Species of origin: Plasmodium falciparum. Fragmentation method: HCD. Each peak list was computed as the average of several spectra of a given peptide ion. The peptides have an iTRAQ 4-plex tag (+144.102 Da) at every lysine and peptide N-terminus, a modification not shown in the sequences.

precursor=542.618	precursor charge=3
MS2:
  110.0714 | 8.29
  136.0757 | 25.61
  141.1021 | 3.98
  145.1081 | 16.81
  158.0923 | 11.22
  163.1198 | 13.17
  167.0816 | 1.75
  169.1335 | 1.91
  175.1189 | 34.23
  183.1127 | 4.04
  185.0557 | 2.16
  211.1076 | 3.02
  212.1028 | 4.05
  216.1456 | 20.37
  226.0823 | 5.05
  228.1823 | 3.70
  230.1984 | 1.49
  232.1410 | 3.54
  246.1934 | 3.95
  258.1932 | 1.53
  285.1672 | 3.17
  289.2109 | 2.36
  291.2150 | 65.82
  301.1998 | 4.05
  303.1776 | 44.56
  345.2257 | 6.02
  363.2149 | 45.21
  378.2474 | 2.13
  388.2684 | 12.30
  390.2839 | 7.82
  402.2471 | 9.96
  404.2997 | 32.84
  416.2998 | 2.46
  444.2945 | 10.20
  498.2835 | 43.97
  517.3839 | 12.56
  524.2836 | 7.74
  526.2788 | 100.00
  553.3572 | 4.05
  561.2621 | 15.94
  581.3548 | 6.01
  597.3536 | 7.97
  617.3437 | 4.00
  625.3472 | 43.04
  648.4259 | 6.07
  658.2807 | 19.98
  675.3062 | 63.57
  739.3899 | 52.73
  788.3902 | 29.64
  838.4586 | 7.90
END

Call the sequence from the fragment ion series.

The uncharged mass of the precursor at m/z 542.618 (3+) is 1624.832 Da.

y series, read from the C-terminus, starting from water plus a proton (19.018):
y1 175.1189: +156.1011 = R
y2 303.1776: +128.0587 = Q
y4 561.2621: +258.0845 = a gap consistent with E + E
y5 675.3062: +114.0441 = N
y6 788.3902: +113.0840 = L/I
Whole peptide (MH+) minus the last y ion: 837.45 = an open gap

The b ions, taken from the N-terminus, build up from a proton (1.007):
b1 216.1456: +215.1383 = A with the terminal +144.10
b2 363.2149: +147.0693 = F
b3 526.2788: +163.0639 = Y
b4 625.3472: +99.0684 = V
b5 739.3899: +114.0427 = N
b6 838.4586: +99.0687 = V

Reading, N- to C-terminus: AFYVNVLN[258.0845]QR (unresolved stretches are given as masses). L is written for L/I.

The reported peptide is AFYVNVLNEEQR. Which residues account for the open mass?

- EE: calculated 258.085, observed 258.0845
Total: 1624.833 Da calculated, 1624.832 Da from the precursor.

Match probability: 0.99
Fragment annotation: 526.2788 b3; 675.3062 y5; 739.3899 b5; 363.2149 b2; 303.1776 y2; 498.2835 a3; 625.3472 b4; 175.1189 y1; 788.3902 y6; 136.0757 imm Y; 216.1456 b1; 658.2807 y5-NH3; 145.1081 tag ion; 561.2621 y4; 158.0923 y1-NH3; 597.3536 a4; 838.4586 b6; 285.1672 y2-H2O